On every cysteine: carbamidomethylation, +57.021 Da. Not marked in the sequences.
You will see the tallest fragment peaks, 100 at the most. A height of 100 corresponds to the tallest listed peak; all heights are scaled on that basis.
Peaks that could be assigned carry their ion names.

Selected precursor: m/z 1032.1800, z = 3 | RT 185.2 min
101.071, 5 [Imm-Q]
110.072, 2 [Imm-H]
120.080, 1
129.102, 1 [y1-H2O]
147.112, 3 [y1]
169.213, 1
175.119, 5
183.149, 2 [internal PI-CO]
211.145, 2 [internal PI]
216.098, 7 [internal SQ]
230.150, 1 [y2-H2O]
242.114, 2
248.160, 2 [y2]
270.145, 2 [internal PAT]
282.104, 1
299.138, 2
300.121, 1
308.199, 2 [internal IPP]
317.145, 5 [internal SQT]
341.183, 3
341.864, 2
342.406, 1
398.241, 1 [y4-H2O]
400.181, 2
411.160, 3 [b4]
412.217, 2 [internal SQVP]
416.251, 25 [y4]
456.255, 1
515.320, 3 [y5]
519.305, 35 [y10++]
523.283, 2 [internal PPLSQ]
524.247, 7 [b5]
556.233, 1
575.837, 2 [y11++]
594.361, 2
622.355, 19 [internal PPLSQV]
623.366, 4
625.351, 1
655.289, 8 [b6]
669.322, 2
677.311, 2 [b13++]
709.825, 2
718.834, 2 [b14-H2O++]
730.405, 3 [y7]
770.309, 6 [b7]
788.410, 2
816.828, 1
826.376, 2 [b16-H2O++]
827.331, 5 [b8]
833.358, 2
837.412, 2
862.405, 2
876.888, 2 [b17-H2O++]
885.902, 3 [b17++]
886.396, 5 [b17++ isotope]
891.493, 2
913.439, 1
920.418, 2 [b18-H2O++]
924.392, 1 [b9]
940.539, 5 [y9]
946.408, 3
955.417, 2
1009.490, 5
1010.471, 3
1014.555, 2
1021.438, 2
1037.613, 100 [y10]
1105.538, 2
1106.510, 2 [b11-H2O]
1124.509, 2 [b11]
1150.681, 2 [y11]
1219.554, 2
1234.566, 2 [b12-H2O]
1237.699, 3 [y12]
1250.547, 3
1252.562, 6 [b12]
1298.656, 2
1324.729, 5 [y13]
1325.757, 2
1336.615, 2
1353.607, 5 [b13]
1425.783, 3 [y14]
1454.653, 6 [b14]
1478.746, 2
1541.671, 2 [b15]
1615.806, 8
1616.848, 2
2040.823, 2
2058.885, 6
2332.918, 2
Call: DSAHLMN(+0.98)GPISQTTSQTSSIPPLSQVPATK
Estimated probability: 0.99
Elemental formula: C131H216N36O48S
Calculated mass: 3093.5288 Da
Bond coverage: 22 of 29
Source protein: La-related protein 4B (LARP4B, Q92615)
Residues: 23-52
Protein's organism: Homo sapiens
Measured neutral mass: 3093.518 Da
Stretches of unproven order: D1-H4, I10-S11, P22-L23, S24-Q25, P27-A28

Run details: The sample was sourced from Homo sapiens. Recorded for this sample: strain: MCF7; material: cell line. For digestion, trypsin was used. The spectra were recorded with HCD fragmentation.